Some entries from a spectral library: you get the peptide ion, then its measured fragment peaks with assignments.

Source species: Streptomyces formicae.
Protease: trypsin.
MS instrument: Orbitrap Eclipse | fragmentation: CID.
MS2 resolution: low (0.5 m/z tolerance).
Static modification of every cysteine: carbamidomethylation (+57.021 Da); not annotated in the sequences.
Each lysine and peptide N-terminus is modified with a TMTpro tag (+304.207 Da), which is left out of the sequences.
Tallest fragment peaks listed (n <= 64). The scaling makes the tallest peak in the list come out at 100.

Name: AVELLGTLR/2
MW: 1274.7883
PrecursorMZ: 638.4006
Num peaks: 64
376.23 21 b1
429.30 9 y4-NH3
446.27 9 y4
451.29 14
452.34 30
475.28 12 b2
491.19 7
523.35 7
525.26 11
533.22 8
534.23 7
566.22 7
566.72 7
567.30 9
572.77 12
579.84 7
581.56 7
583.34 33
588.79 19
589.38 17
592.14 28
594.37 11
596.15 31
596.70 16
598.10 24
603.13 17
603.58 16
604.37 43 b3
607.41 9
610.34 34
611.83 25
612.34 9
616.39 30
617.01 12
617.61 44
620.36 39
620.93 10
621.48 7
624.22 11
629.41 67 precursor-H2O++
629.96 9
672.46 39 y6
681.31 9
681.80 12
717.46 27 b4
745.37 7
764.35 8
801.45 9 y7
830.65 27 b5
887.59 11 b6
900.59 29 y8
970.54 11 b7-H2O
971.50 7 b7-H2O isotope
988.56 15 b7
1046.70 16
1083.67 16 b8-H2O
1101.65 12 b8
1115.70 73
1116.65 32
1117.65 36
1118.66 100
1119.68 57
1120.67 64
1121.67 78
Assignment confidence: 99%

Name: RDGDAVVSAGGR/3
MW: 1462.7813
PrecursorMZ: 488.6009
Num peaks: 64
237.12 5
288.75 7
321.19 9
323.19 35 y7++
326.15 8
360.10 5 y4
364.23 8
374.69 100 b4++
375.21 20
392.23 8
393.30 6
410.22 8
442.25 16
443.07 11
447.17 15 y5
450.65 6
451.19 7
453.39 11
453.78 6
455.80 9
459.67 9 b6++
461.93 6
464.29 8
467.69 16
470.75 8
472.19 9
476.93 16
479.26 16
479.79 44
480.38 6
482.63 11 precursor-H2O+++
509.22 8 b7++
534.29 15
535.29 7
546.32 13 y6
549.29 5
552.92 6 b8++
585.36 11
588.33 6 b9++
597.56 5
598.04 5
598.53 5
599.01 10
599.51 6
613.31 7
613.66 5
614.33 17
614.91 7
645.29 18 y7 or b11++
646.01 10
652.31 20
652.79 17
653.33 8
653.80 23
654.46 70
655.25 14
667.72 6
716.39 49 y8
717.39 12 y8 isotope
815.44 6
818.35 5
819.47 8 b5
820.41 6
821.47 5
Assignment confidence: 99%

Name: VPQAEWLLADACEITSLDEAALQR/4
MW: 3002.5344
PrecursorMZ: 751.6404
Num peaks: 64
303.20 9 y2
350.68 6
404.32 20 b1
415.25 11
416.32 26 y3
417.25 8 y3 isotope
487.34 24 y4
488.31 9 y4 isotope
494.32 6
508.30 61
508.83 35
509.41 12
558.36 14 y5
559.38 7 y5 isotope
564.86 75
565.51 100
621.35 59
621.90 62
622.43 23
629.36 8 b3
656.92 34
657.54 53
685.38 6
687.35 10 y6
688.39 6
691.39 8
700.44 7 b4
734.41 9
789.33 8 y14++
802.42 29 y7
803.43 15 y7 isotope
829.49 46 b5
830.50 26 b5 isotope
840.08 16
846.37 13
846.90 34 y15++
847.51 18
864.10 10
874.04 12
881.92 30 y16++
882.42 61
882.91 43
883.47 16
915.53 6 y8
930.43 6
938.44 25
938.91 69 y17++
939.44 59
939.99 13
951.49 12 b14++
951.97 7
994.93 7
995.46 20 y18++
996.00 16
996.55 7
1001.97 13
1002.52 19 y9
1003.55 7 y9 isotope
1015.54 8 b6
1016.56 6 b6 isotope
1088.51 11 y19++
1089.00 11
1103.58 9 y10
1104.59 6 y10 isotope
Assignment confidence: 99%

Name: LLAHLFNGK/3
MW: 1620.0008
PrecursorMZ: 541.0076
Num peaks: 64
323.18 8
356.18 9
369.29 4
369.91 9
370.25 100 b4++
370.79 28
394.31 8
412.78 10
426.28 6
426.82 83 b5++
427.32 20
431.83 8
433.26 6
451.30 17 y1
466.80 7
467.32 58
467.83 9
479.75 7
480.32 36
480.86 14
484.21 5
484.72 5
486.34 8
486.97 5
488.60 5
492.19 5
500.31 49 b6++
500.89 25
505.30 12
506.31 9
508.36 37 y2
509.34 11 y2 isotope
523.28 71
524.23 12
529.29 5
531.44 6 b2
531.91 10
532.36 16
534.86 13
535.40 41 precursor-H2O+++
557.33 23 b7++
557.83 16
564.37 9
585.88 9 b8++
586.36 6
602.43 31 b3 or y8++
605.35 6 y3-NH3
622.42 48 y3
623.31 9 y3 isotope
730.87 6
731.48 4
731.95 5
732.38 6
732.89 12
733.44 9
733.93 6
734.41 6
739.49 17 b4
740.41 4 b4 isotope
752.37 7
769.50 52 y4
770.45 18 y4 isotope
882.53 8 y5
883.47 5 y5 isotope
Assignment confidence: 99%

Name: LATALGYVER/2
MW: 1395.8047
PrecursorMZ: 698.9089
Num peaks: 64
305.13 5
386.13 2 y3-NH3
390.23 12 a1
416.27 7
418.33 37 b1
451.18 3
458.21 3
489.30 16 b2
497.63 2
566.32 3 y4
571.32 2
590.33 11 b3
606.29 3 y5-NH3
623.35 12 y5
639.83 6
646.58 4
649.10 4
661.44 14 b4
662.49 3 b4 isotope
666.82 3
672.62 3
673.06 4
676.96 13
677.91 12
689.93 26 precursor-H2O++
736.44 7 y6
774.51 18 b5
807.50 12 y7
827.48 5
831.49 19 b6
832.46 3 b6 isotope
890.45 2 y8-H2O
908.46 23 y8
909.37 4 y8 isotope
966.63 2 a7
969.48 3
969.95 3
979.55 65 y9
980.45 10 y9 isotope
994.55 19 b7
1092.61 10
1093.64 18 b8
1094.53 3 b8 isotope
1164.58 3
1165.59 2
1167.68 20
1222.65 37 b9
1223.64 6 b9 isotope
1224.60 3
1235.65 14
1236.70 67
1237.29 3
1237.75 16
1238.76 22
1239.69 54
1240.65 60
1241.68 100
1242.67 53
1243.22 2
1243.66 7
1265.67 3
1267.71 3
1268.71 3
1269.60 6
Assignment confidence: 99%